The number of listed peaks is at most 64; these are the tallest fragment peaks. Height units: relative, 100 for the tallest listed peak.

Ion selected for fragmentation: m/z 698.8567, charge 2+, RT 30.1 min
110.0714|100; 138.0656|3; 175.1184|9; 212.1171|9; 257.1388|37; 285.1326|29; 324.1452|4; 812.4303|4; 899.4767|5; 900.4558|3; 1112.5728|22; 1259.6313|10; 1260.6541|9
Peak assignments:
ion	m/z
y1 +R	175.1184
y7	812.4303
y8 +S	899.4767
y11 +GGV	1112.5728
y12 +F	1259.6313
b2 +HF	285.1326
b3-18	324.1452
a2	257.1388
H immonium	110.0714
Putative IDs:
1. HFGGVSPINAQNR (very likely, 90%)
Calculated monoisotopic mass: 1395.7007 Da
Mass error: -1.4 ppm
Matched intensity: 90%
Backbone bonds with an ion: 5 of 12
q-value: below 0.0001
Observed mass: 1395.699 Da

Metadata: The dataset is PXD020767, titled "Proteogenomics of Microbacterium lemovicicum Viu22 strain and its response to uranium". Organism of origin: Microbacterium sp. LEw-1055. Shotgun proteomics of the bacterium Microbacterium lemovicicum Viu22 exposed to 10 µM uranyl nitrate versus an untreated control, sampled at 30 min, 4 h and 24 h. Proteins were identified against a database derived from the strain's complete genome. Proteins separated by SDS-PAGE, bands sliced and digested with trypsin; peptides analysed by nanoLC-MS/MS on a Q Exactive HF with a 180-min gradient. Experimental condition: strain: Viu22. Proteins were proteolysed with trypsin. Data acquired on Q Exactive HF.